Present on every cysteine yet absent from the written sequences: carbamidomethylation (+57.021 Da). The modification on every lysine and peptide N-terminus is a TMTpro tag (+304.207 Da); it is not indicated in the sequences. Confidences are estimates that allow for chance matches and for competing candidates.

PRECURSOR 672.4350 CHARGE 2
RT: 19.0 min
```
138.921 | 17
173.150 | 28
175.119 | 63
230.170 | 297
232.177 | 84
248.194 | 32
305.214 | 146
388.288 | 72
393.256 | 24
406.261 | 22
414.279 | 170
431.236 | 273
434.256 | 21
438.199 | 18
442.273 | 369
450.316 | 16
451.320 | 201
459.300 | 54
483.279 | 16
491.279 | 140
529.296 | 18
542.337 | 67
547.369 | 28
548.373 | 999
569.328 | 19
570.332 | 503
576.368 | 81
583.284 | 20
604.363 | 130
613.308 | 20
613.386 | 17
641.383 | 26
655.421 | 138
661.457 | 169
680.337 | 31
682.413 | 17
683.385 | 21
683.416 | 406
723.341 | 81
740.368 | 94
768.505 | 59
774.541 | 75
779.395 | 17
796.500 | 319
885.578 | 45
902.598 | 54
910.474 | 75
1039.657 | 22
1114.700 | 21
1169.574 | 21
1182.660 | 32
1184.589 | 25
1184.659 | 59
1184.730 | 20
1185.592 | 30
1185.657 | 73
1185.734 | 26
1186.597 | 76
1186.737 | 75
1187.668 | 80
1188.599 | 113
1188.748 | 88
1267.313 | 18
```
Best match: GLHALPK
Probability: 75%
Annotated peaks:
305.214  cleaved tag
451.320  y1+
548.373  y2+
655.421  a4+
661.457  y3+
683.416  b4+
768.505  a5+
796.500  b5+
Probable co-eluting peptide: EGIPPDQQR, 2+, precursor 672.36. Ions: y1+ 175.119, y3+ 431.236, b2+ 491.279, b3+ 604.363, y6+ 740.368, y8+ 910.474

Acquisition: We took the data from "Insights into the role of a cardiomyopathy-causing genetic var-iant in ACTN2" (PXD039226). The specimen is from Mus musculus. Enzyme used for proteolysis: trypsin. MS used: Q Exactive HF.